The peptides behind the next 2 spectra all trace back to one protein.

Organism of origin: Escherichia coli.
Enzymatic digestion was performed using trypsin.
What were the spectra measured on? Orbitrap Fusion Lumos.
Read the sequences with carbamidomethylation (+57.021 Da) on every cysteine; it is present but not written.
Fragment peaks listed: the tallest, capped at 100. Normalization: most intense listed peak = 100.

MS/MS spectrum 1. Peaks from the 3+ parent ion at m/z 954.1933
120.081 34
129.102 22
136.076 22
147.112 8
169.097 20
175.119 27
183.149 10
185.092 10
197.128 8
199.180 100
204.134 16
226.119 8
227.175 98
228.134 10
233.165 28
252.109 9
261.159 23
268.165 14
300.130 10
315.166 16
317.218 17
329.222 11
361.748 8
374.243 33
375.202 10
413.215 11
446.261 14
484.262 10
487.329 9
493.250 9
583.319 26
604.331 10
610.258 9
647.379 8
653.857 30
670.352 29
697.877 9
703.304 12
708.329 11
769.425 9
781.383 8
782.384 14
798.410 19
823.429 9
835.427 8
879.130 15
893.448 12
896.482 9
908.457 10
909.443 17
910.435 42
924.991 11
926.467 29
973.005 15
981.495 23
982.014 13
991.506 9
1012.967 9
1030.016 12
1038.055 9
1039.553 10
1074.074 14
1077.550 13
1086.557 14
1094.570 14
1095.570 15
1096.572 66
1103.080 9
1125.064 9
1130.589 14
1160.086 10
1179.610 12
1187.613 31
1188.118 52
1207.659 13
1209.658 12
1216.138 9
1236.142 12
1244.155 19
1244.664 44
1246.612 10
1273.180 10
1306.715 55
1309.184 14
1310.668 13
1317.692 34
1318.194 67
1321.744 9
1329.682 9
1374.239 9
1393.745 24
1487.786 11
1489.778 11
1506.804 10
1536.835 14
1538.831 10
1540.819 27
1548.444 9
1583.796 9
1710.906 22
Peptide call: ILFLNNAINHGIFSPLGIQQSHELGK
Estimated probability: 0.99
Peaks accounted for: 120.081 -> immonium F; 129.102 -> y1-H2O; 147.112 -> y1; 185.092 -> int SP; 199.180 -> a2; 204.134 -> y2; 227.175 -> b2; 228.134 -> int LN; 233.165 -> int LF-CO; 252.109 -> int NH; 261.159 -> int LF; 268.165 -> int PLG; 300.130 -> int NNA; 317.218 -> y3; 374.243 -> b3; 375.202 -> int FLN; 413.215 -> int LNNA; 446.261 -> y4; 487.329 -> b4; 583.319 -> y5; 604.331 -> b11++; 653.857 -> y12++; 670.352 -> y6; 769.425 -> b7-NH3; 781.383 -> y7-NH3; 798.410 -> y7; 908.457 -> y8-H2O; 909.443 -> y8-NH3; 926.467 -> y8; 973.005 -> y18-NH3++; 1038.055 -> y19++; 1039.553 -> y9; 1096.572 -> y10; 1130.589 -> y21++; 1187.613 -> y22++; 1188.118 -> y22++ isotope; 1207.659 -> b11; 1209.658 -> y11; 1244.155 -> y23++; 1244.664 -> y23++ isotope; 1306.715 -> y12; 1309.184 -> y24-NH3++; 1317.692 -> y24++; 1318.194 -> y24++ isotope; 1374.239 -> y25++; 1393.745 -> y13; 1536.835 -> b14-H2O; 1540.819 -> y14; 1710.906 -> y16

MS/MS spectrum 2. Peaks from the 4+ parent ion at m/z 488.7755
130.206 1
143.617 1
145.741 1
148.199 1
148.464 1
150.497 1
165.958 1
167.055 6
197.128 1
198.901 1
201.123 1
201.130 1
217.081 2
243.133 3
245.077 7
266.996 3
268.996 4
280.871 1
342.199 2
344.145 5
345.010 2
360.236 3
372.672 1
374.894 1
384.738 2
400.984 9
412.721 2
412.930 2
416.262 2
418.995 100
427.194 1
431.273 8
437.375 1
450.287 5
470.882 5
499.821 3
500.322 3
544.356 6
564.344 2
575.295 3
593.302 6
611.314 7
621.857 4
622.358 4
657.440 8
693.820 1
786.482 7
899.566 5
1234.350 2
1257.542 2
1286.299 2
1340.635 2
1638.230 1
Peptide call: LAHTTSVDEVLELLAGRK
Estimated probability: 0.99
Peaks accounted for: 342.199 -> int EVL; 344.145 -> int VDE; 360.236 -> y3; 384.738 -> y7-H2O++; 427.194 -> int HTTS; 431.273 -> y4; 450.287 -> y8++; 499.821 -> y9++; 500.322 -> y9++ isotope; 544.356 -> y5; 564.344 -> y10++; 593.302 -> b6-H2O; 611.314 -> b6; 621.857 -> y11++; 622.358 -> y11++ isotope; 657.440 -> y6; 786.482 -> y7; 899.566 -> y8

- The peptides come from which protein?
  PTS system mannitol-specific EIICBA component (mtlA, P00550).

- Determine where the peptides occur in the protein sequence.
  ILFLNNAINHGIFSPLGIQQSHELGK (186-211), LAHTTSVDEVLELLAGRK (620-637).

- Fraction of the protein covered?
  44 of the 637 residues, or 7%.